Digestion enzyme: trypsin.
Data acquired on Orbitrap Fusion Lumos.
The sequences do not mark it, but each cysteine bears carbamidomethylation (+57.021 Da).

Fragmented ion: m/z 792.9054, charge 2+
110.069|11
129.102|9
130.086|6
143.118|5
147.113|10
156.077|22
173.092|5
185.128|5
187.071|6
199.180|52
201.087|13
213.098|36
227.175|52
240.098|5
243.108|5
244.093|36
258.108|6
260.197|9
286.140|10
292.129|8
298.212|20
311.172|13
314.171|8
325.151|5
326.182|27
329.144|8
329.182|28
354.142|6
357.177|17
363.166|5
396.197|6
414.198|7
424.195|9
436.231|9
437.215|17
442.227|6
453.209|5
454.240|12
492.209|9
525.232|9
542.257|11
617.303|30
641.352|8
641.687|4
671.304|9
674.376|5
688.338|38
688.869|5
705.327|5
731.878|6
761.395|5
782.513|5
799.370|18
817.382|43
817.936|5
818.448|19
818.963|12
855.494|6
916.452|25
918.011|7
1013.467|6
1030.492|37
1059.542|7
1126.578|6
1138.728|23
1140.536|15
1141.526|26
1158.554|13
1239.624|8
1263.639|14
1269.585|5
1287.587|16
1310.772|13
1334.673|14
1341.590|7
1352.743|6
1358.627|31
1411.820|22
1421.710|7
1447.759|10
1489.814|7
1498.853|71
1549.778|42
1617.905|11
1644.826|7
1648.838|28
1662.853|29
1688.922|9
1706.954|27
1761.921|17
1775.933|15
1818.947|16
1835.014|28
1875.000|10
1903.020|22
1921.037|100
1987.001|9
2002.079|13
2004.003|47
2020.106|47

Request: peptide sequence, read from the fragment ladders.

Precursor (2+) at m/z 792.9054: neutral mass 1583.796 Da.

For the y series, read from the C-terminus and start from water plus a proton (19.018):
y1 156.077: +137.059 = H
y2 213.098: +57.021 = G
y3 326.182: +113.084 = L/I
y4 454.240: +128.058 = Q
y5 617.303: +163.063 = Y
y6 688.338: +71.035 = A
y7 817.382: +129.044 = E
y8 916.452: +99.070 = V
y9 1030.492: +114.040 = N
y10 1158.554: +128.062 = Q
y11 1287.587: +129.033 = E
y12 1358.627: +71.040 = A
Last y ion to MH+: 226.18 = a gap consistent with L/I + L/I

b ions in order from the N-terminus, measured from a proton (1.007):
b2 227.175: +226.168 = a gap consistent with L/I + L/I
b3 298.212: +71.037 = A

Result: <226.168>AEQNVEAYQLGH, incomplete where a mass is shown. Each L may be isoleucine.

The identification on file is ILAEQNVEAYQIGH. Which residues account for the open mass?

The gap of 226.168 is IL, calculated 226.168.
Total: 1583.794 Da calculated, 1583.796 Da from the precursor.

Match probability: 0.99
Annotation:
| m/z | ion |
|---|---|
| 110.069 | imm H |
| 156.077 | y1+ |
| 199.180 | a2+ |
| 213.098 | y2+ |
| 227.175 | b2+ |
| 298.212 | b3+ |
| 314.171 | LAE internal |
| 326.182 | y3+ |
| 329.144 | AEQ internal |
| 363.166 | AYQ internal |
| 414.198 | NVEA internal |
| 436.231 | y4-H2O+ |
| 437.215 | y4-NH3+ |
| 442.227 | LAEQ internal |
| 454.240 | y4+ |
| 492.209 | EAYQ internal |
| 617.303 | y5+ |
| 688.338 | y6+ |
| 799.370 | y7-H2O+ |
| 817.382 | y7+ |
| 916.452 | y8+ |
| 1013.467 | y9-NH3+ |
| 1030.492 | y9+ |
| 1140.536 | y10-H2O+ |
| 1141.526 | y10-NH3+ |
| 1158.554 | y10+ |
| 1269.585 | y11-H2O+ |
| 1287.587 | y11+ |
| 1358.627 | y12+ |